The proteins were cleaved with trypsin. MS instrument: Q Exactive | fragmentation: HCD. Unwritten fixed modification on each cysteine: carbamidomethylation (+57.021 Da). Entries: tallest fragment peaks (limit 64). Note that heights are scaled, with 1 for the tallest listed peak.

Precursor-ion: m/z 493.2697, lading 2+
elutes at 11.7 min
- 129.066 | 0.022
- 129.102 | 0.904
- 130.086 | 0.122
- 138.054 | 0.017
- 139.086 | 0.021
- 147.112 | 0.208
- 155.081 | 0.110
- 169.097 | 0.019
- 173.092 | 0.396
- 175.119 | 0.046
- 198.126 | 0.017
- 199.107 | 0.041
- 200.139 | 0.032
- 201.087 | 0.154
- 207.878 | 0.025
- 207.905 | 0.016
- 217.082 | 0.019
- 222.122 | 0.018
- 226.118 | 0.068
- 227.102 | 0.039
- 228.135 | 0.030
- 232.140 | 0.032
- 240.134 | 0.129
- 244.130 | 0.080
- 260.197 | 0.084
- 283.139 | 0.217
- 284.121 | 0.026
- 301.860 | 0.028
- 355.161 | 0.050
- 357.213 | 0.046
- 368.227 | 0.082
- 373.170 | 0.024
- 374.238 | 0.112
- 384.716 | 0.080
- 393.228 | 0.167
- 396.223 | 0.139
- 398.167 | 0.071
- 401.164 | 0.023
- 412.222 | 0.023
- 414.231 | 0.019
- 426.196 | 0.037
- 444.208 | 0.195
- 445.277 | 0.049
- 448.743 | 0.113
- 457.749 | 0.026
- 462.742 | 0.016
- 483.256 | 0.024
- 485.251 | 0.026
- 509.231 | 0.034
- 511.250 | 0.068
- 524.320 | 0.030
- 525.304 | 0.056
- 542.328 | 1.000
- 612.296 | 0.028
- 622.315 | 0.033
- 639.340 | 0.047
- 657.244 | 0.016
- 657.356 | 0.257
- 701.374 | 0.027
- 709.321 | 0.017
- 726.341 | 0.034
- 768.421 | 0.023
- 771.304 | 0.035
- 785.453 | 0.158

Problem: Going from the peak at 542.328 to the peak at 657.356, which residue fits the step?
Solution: Observed 115.028, residue mass 115.027, matched to aspartate (D).

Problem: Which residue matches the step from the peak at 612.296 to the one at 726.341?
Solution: For a gap of 114.045, the match is asparagine (N), with residue mass 114.043.

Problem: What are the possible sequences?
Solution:
1) AEKDPANLK (99%)

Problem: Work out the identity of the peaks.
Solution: {"y5": 542.328, "y1-H2O": 129.102, "a2": 173.092, "y6": 657.356, "PAN internal": 283.139, "y1": 147.112, "b4": 444.208, "y7++": 393.228, "y7": 785.453, "b2": 201.087, "PANL internal": 396.223, "y1-NH3": 130.086, "y8-H2O++": 448.743, "y3": 374.238, "y2": 260.197, "y7-NH3++": 384.716, "KD internal": 244.130, "DPAN internal": 398.167, "y5-NH3": 525.304, "b7-NH3++": 355.161, "y4": 445.277, "y6-H2O": 639.340, "y3-NH3": 357.213, "b4-H2O": 426.196, "b7": 726.341, "NL-CO internal": 200.139, "NL internal": 228.135, "b6": 612.296, "y8++": 457.749, "DPA internal": 284.121, "EKD internal": 373.170, "y7-NH3": 768.421, "PA internal": 169.097, "b7-NH3": 709.321}

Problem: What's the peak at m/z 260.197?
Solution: The ion observed at m/z 260.197 is y2. It represents the last 2 residues (LK), charge 1+.

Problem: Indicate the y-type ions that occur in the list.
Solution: y1, y2, y3, y4, y5, y6, y7 and y8.

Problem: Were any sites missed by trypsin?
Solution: Missed cleavage count: 1; located after K3.

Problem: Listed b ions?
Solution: b2, b4, b6 and b7.